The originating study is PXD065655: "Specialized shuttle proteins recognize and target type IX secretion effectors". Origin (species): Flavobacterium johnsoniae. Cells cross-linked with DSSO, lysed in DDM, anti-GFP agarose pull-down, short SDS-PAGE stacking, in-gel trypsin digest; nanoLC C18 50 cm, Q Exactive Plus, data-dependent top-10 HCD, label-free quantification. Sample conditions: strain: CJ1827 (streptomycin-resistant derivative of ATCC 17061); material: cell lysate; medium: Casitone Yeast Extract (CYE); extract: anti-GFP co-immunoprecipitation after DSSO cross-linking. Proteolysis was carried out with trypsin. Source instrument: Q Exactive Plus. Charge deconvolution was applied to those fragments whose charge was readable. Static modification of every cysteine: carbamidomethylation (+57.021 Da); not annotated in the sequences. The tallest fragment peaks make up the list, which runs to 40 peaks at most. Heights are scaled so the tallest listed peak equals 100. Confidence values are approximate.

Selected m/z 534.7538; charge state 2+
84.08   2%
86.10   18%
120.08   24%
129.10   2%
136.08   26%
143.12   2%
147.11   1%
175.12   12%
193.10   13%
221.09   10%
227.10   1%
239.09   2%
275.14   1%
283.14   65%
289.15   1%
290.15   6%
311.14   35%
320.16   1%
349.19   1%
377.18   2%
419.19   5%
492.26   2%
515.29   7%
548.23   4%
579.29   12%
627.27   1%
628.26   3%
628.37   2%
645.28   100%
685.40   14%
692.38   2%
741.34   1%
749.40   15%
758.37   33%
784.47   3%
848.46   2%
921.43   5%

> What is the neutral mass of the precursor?
1067.493 Da, found by subtracting 1.00728 from the m/z and multiplying the difference by 2.

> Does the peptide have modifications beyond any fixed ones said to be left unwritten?
No modification to report.

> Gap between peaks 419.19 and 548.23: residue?
gap=129.04; residue=glutamate (E); residue mass=129.04

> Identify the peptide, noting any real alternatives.
FYLPEEDR, 0.99

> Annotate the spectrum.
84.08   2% unknown
86.10   18% L/I immonium
120.08   24% F immonium
129.10   2% unknown
136.08   26% Y immonium
143.12   2% unknown
147.11   1% unknown
175.12   12% y1+
193.10   13% unknown
221.09   10% unknown
227.10   1% int(PE)
239.09   2% unknown
275.14   1% unknown
283.14   65% a2+
289.15   1% unknown
290.15   6% y2+
311.14   35% b2+
320.16   1% unknown
349.19   1% unknown
377.18   2% unknown
419.19   5% y3+
492.26   2% unknown
515.29   7% unknown
548.23   4% y4+
579.29   12% unknown
627.27   1% y5-H2O+
628.26   3% y5-NH3+
628.37   2% unknown
645.28   100% y5+
685.40   14% unknown
692.38   2% unknown
741.34   1% y6-NH3+
749.40   15% unknown
758.37   33% y6+
784.47   3% unknown
848.46   2% unknown
921.43   5% y7+

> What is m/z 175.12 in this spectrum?
The peak at m/z 175.12 is the ion y1+, which here means the last residue (R), charge 1+.

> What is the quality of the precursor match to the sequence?
The error is +0.6 ppm, given a calculated m/z of 534.7535.

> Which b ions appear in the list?
b2.